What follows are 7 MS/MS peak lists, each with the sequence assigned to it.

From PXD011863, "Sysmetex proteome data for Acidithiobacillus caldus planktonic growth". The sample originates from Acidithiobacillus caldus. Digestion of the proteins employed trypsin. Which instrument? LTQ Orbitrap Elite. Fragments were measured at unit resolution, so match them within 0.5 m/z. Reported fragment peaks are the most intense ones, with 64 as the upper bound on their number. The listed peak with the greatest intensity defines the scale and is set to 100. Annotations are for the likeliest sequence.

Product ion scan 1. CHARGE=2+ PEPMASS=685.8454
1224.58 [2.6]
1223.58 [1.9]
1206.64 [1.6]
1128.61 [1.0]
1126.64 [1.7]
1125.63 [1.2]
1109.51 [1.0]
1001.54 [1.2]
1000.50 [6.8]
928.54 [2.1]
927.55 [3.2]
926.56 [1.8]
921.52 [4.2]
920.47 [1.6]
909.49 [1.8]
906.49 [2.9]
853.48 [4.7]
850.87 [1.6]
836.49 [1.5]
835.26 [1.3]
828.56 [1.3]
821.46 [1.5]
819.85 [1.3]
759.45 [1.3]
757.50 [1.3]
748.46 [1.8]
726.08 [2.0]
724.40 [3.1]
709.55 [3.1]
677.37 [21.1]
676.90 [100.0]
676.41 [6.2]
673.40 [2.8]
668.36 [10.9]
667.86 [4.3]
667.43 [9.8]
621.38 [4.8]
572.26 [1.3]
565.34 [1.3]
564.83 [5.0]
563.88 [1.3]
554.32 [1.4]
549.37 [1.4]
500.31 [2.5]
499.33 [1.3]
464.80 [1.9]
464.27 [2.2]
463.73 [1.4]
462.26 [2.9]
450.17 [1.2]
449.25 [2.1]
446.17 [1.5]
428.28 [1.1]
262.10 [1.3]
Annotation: {"y4": 462.26, "y6 +FD": 724.40, "y7 +E": 853.48, "y8 +F": 1000.50, "y9(2+) +K": 564.83, "y10(2+) +I": 621.38, "b7": 909.49, "b10 +TVD": 1224.58, "b4-18": 500.31, "p-18(2+)": 676.90, "y8+i": 1001.54}
Proposed peptide: EIKFEFDTVDK
Match confidence: 0.99
Also possible: none
Precursor error: -0.2 ppm | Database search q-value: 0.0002

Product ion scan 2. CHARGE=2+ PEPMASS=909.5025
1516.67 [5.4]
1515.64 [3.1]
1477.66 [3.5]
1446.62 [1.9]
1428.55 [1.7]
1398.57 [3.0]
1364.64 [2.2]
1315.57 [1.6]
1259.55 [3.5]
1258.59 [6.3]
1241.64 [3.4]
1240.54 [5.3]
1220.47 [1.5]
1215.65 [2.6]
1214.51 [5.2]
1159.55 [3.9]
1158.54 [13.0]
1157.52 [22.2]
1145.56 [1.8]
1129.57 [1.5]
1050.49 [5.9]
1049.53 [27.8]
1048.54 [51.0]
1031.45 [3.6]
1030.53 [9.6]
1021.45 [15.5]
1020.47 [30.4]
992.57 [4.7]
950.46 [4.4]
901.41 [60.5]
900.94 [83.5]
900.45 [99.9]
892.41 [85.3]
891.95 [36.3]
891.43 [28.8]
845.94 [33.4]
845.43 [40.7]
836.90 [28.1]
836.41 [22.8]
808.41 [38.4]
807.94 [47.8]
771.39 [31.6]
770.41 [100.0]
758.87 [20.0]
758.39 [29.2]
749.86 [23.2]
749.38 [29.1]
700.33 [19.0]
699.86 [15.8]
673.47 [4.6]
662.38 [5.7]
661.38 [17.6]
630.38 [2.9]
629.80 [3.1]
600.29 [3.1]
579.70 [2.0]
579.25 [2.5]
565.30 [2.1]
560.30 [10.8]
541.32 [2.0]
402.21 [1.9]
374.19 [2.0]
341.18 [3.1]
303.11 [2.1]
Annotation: {"y3 +VGK": 303.11, "y4 +V": 402.21, "y6 +GT": 560.30, "y7 +T": 661.38, "y10 +HLH": 1048.54, "y14": 1364.64, "y15 +L": 1477.66, "b3 +ALR": 341.18, "b5 +LS": 541.32, "b8 +GGD": 770.41, "b10 +HL": 1020.47, "b11 +H": 1157.52, "b11(2+)": 579.25, "b12 +T": 1258.59, "b12(2+)": 629.80, "b13 +G": 1315.57, "b15 +TV": 1515.64, "b15(2+)": 758.39, "b16(2+) +V": 807.94, "b17(2+) +G": 836.90, "y10-18": 1030.53, "y11-18": 1145.56, "b12-18": 1240.54, "b14-18": 1398.57, "b14-18(2+)": 699.86, "b15-18(2+)": 749.38, "a10": 992.57, "p-18(2+)": 900.45, "y7+i": 662.38, "b8+i": 771.39, "b10+i": 1021.45, "y10+i": 1049.53, "b11+i": 1158.54}
Proposed peptide: ALRLSGGDHLHTGTVVGK
Match confidence: 0.99
Also possible: none
Precursor error: -0.2 ppm | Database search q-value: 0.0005

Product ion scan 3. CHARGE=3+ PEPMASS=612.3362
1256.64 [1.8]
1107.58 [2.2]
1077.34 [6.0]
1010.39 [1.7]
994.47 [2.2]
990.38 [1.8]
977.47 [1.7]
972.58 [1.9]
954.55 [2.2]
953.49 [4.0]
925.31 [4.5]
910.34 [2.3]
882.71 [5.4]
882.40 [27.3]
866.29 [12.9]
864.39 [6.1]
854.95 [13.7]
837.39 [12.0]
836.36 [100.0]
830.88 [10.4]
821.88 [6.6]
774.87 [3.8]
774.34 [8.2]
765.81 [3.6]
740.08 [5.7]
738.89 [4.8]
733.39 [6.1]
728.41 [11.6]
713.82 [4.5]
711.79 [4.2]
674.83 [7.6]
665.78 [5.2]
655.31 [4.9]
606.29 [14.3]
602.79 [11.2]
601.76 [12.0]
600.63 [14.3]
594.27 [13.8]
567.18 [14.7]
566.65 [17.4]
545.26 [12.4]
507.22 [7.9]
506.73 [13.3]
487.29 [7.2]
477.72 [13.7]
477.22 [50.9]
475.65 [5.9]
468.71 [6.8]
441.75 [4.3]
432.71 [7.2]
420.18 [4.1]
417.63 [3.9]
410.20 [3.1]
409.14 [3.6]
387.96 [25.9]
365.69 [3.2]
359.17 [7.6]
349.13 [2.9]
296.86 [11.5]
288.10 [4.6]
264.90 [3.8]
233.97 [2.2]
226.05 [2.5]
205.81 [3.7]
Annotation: {"y2 +IR": 288.10, "y3 +A": 359.17, "y4 +Q": 487.29, "y6 +LQ": 728.41, "y8 +PQ": 953.49, "y8(2+)": 477.22, "b8": 882.40, "b8(2+)": 441.75, "b10 +PQ": 1107.58, "b12(2+) +LQ": 674.83, "b13(2+) +Q": 738.89, "b14(2+) +A": 774.34, "b15(2+) +I": 830.88, "b8-18": 864.39, "b10-18(2+)": 545.26, "p-18(3+)": 606.29, "y8+i": 954.55}
Proposed peptide: LGQHLTMTPQLQQAIR
Match confidence: 0.90
Also possible: none
Precursor error: -0.9 ppm | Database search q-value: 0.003

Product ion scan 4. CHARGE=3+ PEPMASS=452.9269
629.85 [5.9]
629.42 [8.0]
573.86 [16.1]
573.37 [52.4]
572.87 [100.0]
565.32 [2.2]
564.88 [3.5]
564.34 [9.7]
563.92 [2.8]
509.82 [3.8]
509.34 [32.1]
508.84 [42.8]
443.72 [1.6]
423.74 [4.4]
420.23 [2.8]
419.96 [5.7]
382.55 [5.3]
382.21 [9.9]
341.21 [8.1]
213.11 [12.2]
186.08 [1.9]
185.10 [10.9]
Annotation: {"y7(2+)": 423.74, "y9(2+) +GI": 508.84, "y10(2+) +Q": 572.87, "y10(3+)": 382.21, "y11(2+) +L": 629.42, "y11(3+)": 419.96, "b2 +VL": 213.11, "b3 +Q": 341.21, "y10-18(2+)": 563.92, "a2": 185.10}
Proposed peptide: VLQGIPMSRVEK
Match confidence: 0.90
Also possible: none
Precursor error: -0.5 ppm | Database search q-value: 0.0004

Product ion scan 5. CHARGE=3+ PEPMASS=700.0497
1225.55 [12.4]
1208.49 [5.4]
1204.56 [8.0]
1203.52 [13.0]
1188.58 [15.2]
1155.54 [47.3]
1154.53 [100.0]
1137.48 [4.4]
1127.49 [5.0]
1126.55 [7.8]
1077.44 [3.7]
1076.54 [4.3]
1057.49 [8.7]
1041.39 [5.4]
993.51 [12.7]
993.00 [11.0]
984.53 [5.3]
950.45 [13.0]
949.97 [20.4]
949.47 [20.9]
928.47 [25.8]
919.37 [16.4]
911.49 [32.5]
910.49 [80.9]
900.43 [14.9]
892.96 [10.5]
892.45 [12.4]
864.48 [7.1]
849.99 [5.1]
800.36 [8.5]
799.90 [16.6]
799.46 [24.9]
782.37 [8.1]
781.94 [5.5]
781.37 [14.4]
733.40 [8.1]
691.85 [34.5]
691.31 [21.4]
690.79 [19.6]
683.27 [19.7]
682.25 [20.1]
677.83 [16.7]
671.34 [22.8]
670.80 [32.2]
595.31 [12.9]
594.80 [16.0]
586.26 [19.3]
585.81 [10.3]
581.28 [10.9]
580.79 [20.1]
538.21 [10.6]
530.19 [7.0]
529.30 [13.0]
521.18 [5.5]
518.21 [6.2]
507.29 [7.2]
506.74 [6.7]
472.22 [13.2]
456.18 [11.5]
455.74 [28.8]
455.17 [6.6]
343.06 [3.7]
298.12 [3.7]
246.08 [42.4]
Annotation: {"y2 +VK": 246.08, "y9": 910.49, "y9(2+)": 455.74, "y10 +F": 1057.49, "y10(2+)": 529.30, "y15(2+)": 799.46, "y17(2+) +GE": 892.96, "y18(2+) +N": 949.47, "y19(2+) +S": 993.51, "b10": 1041.39, "b10(2+)": 521.18, "b11 +F": 1188.58, "b11(2+)": 594.80, "b3-17": 298.12, "b11-18(2+)": 585.81, "y9+i": 911.49}
Proposed peptide: ISNGEGVERVFPAQSPALVK
Match confidence: 0.90
Also possible: none
Precursor error: +2.6 ppm | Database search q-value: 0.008

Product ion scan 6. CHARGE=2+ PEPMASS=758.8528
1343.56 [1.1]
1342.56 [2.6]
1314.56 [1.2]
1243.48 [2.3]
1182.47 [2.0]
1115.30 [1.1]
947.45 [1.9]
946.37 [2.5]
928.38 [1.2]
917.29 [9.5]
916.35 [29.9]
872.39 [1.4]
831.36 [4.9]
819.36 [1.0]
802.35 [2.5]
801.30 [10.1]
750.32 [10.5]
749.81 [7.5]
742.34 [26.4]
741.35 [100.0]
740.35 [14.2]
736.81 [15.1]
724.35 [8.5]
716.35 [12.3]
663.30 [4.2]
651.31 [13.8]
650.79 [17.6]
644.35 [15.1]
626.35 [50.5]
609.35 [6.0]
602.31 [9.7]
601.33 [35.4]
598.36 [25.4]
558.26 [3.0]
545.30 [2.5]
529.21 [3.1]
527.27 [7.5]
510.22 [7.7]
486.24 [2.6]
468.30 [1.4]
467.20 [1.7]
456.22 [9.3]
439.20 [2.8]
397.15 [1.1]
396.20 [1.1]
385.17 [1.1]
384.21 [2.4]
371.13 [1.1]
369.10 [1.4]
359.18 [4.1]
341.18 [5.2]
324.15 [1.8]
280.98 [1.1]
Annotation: {"y5": 601.33, "y6 +D": 716.35, "y6(2+)": 359.18, "y7 +D": 831.36, "y8 +D": 946.37, "y11(2+) +TPR": 650.79, "b7": 801.30, "b8 +D": 916.35, "b10(2+) +AQ": 558.26, "b11 +Q": 1243.48, "b12 +V": 1342.56, "y3-18": 384.21, "y8-18": 928.38, "b4-18": 397.15, "p-18(2+)": 749.81, "y5+i": 602.31, "b7+i": 802.35, "b8+i": 917.29, "y8+i": 947.45, "b12+i": 1343.56}
Proposed peptide: SETPRDDDAQQVR
Match confidence: 0.99
Also possible: none
Precursor error: -0.2 ppm | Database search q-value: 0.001

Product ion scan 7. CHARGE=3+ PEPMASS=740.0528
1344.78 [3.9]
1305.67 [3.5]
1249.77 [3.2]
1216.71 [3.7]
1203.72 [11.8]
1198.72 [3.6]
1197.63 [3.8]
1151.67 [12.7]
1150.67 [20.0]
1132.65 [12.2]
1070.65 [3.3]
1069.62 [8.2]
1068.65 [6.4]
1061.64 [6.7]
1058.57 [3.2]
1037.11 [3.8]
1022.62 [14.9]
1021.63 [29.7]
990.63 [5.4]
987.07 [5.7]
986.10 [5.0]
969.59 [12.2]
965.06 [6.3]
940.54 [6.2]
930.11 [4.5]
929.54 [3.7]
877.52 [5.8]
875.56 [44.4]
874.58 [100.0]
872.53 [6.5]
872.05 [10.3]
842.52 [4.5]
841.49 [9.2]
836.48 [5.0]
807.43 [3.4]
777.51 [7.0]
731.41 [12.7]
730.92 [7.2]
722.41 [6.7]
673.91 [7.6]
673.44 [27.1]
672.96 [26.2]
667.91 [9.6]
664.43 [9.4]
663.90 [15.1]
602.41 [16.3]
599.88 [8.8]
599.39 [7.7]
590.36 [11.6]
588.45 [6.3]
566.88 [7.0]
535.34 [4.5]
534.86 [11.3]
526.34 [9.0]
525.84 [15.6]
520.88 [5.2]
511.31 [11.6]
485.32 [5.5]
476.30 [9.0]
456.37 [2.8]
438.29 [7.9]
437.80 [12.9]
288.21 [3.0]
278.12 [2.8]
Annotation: {"y4": 476.30, "y7 +MVA": 777.51, "y8 +P": 874.58, "y8(2+)": 437.80, "y9 +F": 1021.63, "y9(2+)": 511.31, "y10 +E": 1150.67, "y11 +V": 1249.77, "b4": 456.37, "b9": 841.49, "b11 +GA": 969.59, "b11(2+)": 485.32, "b12 +V": 1068.65, "b12(2+)": 534.86, "b13 +E": 1197.63, "b13(2+)": 599.39, "b14 +F": 1344.78, "b14(2+)": 672.96, "b17(2+) +PMV": 836.48, "b18(2+) +A": 872.05, "b19(2+) +D": 929.54, "y10-18": 1132.65, "b12-18(2+)": 525.84, "b13-18(2+)": 590.36, "b14-18(2+)": 663.90, "b9+i": 842.52, "y8+i": 875.56, "y9+i": 1022.62, "y10+i": 1151.67, "b13+i": 1198.72}
Proposed peptide: KTPESAGGIGAVEFPMVADLTK
Match confidence: 0.99
Also possible: none
Precursor error: +0.7 ppm | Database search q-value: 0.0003